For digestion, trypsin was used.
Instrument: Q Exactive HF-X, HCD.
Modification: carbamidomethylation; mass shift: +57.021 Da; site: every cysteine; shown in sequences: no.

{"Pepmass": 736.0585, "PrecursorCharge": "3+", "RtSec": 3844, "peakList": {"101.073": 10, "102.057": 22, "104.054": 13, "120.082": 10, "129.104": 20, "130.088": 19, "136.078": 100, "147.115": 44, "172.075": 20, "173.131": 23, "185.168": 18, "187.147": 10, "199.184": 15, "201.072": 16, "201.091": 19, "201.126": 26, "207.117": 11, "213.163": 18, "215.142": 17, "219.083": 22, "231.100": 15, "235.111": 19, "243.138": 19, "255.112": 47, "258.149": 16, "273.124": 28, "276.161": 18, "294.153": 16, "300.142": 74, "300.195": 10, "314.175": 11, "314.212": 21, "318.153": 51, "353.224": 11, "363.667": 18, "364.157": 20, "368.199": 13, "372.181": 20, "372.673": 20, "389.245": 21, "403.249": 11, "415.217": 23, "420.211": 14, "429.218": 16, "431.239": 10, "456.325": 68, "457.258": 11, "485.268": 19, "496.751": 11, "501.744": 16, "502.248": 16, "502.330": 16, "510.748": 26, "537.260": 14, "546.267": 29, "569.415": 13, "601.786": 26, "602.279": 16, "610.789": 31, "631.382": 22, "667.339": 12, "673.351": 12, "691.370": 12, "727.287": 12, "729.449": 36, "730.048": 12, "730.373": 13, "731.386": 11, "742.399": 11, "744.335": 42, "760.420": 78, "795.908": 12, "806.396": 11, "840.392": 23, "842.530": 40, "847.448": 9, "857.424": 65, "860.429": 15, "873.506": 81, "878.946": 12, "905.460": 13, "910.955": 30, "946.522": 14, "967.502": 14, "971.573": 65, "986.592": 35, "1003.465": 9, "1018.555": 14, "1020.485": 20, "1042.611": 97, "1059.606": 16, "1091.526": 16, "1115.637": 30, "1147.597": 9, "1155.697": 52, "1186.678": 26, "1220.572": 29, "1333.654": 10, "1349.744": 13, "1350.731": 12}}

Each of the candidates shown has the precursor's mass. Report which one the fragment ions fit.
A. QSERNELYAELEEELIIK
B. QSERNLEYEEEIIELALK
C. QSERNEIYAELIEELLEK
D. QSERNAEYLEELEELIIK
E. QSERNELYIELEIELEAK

C, sequence QSERNEIYAELIEELLEK. Matched b and y ions by option: 17 for A, 6 for B, 19 for C, 8 for D and 8 for E.

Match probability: 0.99
Fragment ions: imm Y 136.08, y7 873.51, y6 760.42, b7 857.42, y1 147.12, b6 744.34, y8 986.59, b10^2 610.79, y9 1115.64, b9^2 546.27, b10 1220.57, b10-H2O^2 601.79, y10 1186.68, b8^2 510.75, b7-NH3 840.39, imm E 102.06, y3 389.25, b6-NH3^2 364.16, internal IEE 372.18, b6^2 372.67, y1-H2O 129.10, b8 1020.49, internal ELIE 485.27, internal AE 201.09, y1-NH3 130.09, internal EI 243.14, internal YA 235.11, y2 276.16, b6-H2O^2 363.67, internal EI-CO 215.14, y4 502.33, b10-NH3^2 602.28, b8-H2O^2 iso1 502.25, y2-H2O 258.15, b9 1091.53, b7^2 429.22, b8-H2O^2 501.74, b7-H2O^2 420.21, b9-H2O^2 537.26, y11 1349.74, b11^2 667.34, precursor-H2O^3 730.05, internal AEL 314.18, internal YA-CO 207.12, a1 101.07, b11 1333.65, b8-NH3 1003.47
Probably mixed in: MSVLAELCLPLVK, 2+, precursor 736.92. Ions: b2 219.08, b3 318.15, b4 431.24, y4 456.33, y7 842.53, y8 971.57, y9 1042.61, y10 1155.70